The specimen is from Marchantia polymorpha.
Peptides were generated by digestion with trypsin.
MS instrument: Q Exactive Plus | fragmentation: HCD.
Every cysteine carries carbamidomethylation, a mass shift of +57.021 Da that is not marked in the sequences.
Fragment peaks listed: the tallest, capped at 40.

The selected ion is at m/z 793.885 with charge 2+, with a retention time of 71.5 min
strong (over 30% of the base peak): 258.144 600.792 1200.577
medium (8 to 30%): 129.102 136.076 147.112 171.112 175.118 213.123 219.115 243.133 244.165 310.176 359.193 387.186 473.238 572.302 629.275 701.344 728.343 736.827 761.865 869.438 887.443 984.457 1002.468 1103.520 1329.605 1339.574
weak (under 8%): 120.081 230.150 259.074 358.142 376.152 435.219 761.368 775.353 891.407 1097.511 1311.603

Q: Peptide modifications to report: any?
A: No, none.

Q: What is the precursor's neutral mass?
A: Multiplying (m/z − 1.00728) by 2 gives a neutral mass of 1585.755 Da.

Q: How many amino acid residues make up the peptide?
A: 14 amino acid residues.

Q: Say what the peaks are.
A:
m/z 129.10: y1-H2O
m/z 136.08: imm. Y
m/z 147.11: y1
m/z 171.11: internal-GL
m/z 230.15: a3
m/z 243.13: internal-LE
m/z 258.14: b3
m/z 310.18: y2
m/z 359.19: a4
m/z 387.19: b4
m/z 435.22: y7-H2O++
m/z 473.24: y3
m/z 572.30: y4
m/z 600.79: y10++
m/z 629.28: internal-PTDSVE
m/z 701.34: y5
m/z 869.44: y7-H2O
m/z 887.44: y7
m/z 984.46: y8-H2O
m/z 1002.47: y8
m/z 1103.52: y9
m/z 1200.58: y10
m/z 1311.60: y11-H2O
m/z 1329.61: y11

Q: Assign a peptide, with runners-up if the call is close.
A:
* SGLEPTDSVEVYYK, 99%

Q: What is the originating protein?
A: isoleucine--tRNA ligase (AXG93_1660s1380, A0A176VR60), residues 1082 to 1095; the same sequence is also encoded elsewhere (other genes: 1).

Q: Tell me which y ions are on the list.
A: y1, y2, y3, y4, y5, y7, y8, y9, y10 and y11.